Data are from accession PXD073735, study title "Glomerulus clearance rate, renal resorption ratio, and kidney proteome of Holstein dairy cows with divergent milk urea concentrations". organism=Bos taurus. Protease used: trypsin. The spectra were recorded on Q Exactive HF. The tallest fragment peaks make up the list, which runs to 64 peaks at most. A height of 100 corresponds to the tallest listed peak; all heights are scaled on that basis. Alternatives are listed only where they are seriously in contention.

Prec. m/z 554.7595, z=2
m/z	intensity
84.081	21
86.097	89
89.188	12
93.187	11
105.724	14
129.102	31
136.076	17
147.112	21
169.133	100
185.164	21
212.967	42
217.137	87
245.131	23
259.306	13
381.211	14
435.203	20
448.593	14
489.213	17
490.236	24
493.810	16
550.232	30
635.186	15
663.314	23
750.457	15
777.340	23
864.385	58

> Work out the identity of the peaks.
[(147.11, "y1 +K"), (435.20, "y3 +C(pam)N"), (550.23, "y4 +D"), (663.31, "y5 +L"), (864.39, "y7 +SN"), (245.13, "b2 +LM"), (129.10, "y1-H2O"), (489.21, "y8-H2O++"), (217.14, "a2"), (84.08, "imm(K-NH3)"), (86.10, "imm(L/I)")]

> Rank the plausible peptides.
LMSNLDC(pam)NK
Chance of being right: 99%
Other possibilities: n/a

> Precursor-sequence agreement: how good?
m/z calculated: 554.7599. Resulting error: -0.7 ppm.

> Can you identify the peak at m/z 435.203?
mz=435.203; ion=y3; description=the last 3 residues (CNK), charge 1+

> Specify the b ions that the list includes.
b2.

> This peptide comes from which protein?
Protein S100-A4 (S100A4, P35466), residues 58 to 66.